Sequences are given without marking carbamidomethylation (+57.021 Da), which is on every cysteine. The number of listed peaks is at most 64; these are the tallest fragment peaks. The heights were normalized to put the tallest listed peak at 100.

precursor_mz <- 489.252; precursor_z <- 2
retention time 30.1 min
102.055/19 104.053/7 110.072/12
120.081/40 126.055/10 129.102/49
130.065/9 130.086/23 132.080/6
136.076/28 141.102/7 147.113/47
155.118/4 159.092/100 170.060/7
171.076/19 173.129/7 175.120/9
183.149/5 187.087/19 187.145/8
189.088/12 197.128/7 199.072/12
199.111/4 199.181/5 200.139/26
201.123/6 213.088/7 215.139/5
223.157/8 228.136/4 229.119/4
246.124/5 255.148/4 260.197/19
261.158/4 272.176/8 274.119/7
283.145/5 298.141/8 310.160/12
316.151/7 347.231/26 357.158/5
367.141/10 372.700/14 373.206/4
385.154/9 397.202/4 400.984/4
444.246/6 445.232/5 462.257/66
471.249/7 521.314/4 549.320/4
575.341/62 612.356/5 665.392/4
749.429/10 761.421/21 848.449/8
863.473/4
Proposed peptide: ESWIDSLK
Estimated probability: 99%
Calculated mass: 976.4866 Da; Bonds covered: 7 of 7; Residues the ladder does not order: none
Identified fragments:
102.055/19(a1) 104.053/7(unassigned) 110.072/12(unassigned)
120.081/40(unassigned) 126.055/10(unassigned) 129.102/49(y1-H2O)
130.065/9(unassigned) 130.086/23(y1-NH3) 132.080/6(unassigned)
136.076/28(unassigned) 141.102/7(unassigned) 147.113/47(y1)
155.118/4(unassigned) 159.092/100(imm W) 170.060/7(unassigned)
171.076/19(unassigned) 173.129/7(int SL-CO) 175.120/9(unassigned)
183.149/5(unassigned) 187.087/19(unassigned) 187.145/8(unassigned)
189.088/12(a2) 197.128/7(unassigned) 199.072/12(b2-H2O)
199.111/4(unassigned) 199.181/5(unassigned) 200.139/26(unassigned)
201.123/6(int SL) 213.088/7(unassigned) 215.139/5(unassigned)
223.157/8(unassigned) 228.136/4(unassigned) 229.119/4(int ID)
246.124/5(int SW-CO) 255.148/4(unassigned) 260.197/19(y2)
261.158/4(unassigned) 272.176/8(unassigned) 274.119/7(int SW)
283.145/5(unassigned) 298.141/8(int IDS-H2O) 310.160/12(unassigned)
316.151/7(int IDS) 347.231/26(y3) 357.158/5(unassigned)
367.141/10(unassigned) 372.700/14(y6-NH3++) 373.206/4(unassigned)
385.154/9(b3-H2O) 397.202/4(unassigned) 400.984/4(unassigned)
444.246/6(y4-H2O) 445.232/5(y4-NH3) 462.257/66(y4)
471.249/7(unassigned) 521.314/4(unassigned) 549.320/4(unassigned)
575.341/62(y5) 612.356/5(unassigned) 665.392/4(unassigned)
749.429/10(unassigned) 761.421/21(y6) 848.449/8(y7)
863.473/4(unassigned)

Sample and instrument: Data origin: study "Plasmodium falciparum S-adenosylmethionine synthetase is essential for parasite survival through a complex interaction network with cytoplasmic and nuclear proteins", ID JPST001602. Experimental condition: organism: Plasmodium falciparum; strain: NF54; extract: streptavidin pull-down of biotinylated proteins; method: nanoLC-MS/MS Orbitrap Exploris 480 DDA positive mode. Cleaved with trypsin. The method of fragmentation was HCD.